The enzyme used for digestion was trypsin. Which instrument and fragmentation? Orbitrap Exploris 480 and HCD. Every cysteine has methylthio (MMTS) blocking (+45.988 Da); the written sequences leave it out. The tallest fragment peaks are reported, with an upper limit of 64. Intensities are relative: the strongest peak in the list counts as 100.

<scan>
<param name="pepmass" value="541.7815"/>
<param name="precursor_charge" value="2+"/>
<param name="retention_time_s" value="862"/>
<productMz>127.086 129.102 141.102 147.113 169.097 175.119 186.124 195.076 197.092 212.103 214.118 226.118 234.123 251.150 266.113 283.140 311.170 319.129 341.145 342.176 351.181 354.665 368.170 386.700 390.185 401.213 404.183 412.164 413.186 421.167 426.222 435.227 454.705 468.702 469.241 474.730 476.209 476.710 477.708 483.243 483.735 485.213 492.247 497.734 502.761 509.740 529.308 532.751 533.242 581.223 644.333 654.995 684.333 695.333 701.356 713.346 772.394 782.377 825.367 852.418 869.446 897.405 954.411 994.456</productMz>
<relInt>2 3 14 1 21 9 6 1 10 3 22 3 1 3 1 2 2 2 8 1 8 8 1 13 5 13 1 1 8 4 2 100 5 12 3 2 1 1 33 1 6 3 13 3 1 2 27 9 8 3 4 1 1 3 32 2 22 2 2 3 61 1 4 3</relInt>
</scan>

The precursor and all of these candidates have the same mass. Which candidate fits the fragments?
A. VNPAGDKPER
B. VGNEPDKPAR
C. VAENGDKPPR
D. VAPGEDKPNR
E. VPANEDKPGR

VNPAGDKPER, candidate A.

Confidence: 99%
Peak annotations:
internal-PA-CO: 141.102
internal-PA: 169.097
y1: 175.119
a2: 186.124
b2-NH3: 197.092
internal-NP: 212.103
b2: 214.118
internal-PAG: 226.118
internal-NPA: 283.140
b3: 311.170
internal-PAGD: 341.145
y6-H2O 2+: 342.176
y6 2+: 351.181
y7 2+: 386.700
y3: 401.213
y8-H2O 2+: 426.222
y8 2+: 435.227
internal-PAGDK: 469.241
y9-H2O 2+: 483.243
y9-NH3 2+: 483.735
y9 2+: 492.247
y4: 529.308
y5: 644.333
y6-NH3: 684.333
y6: 701.356
y7: 772.394
y8-NH3: 852.418
y8: 869.446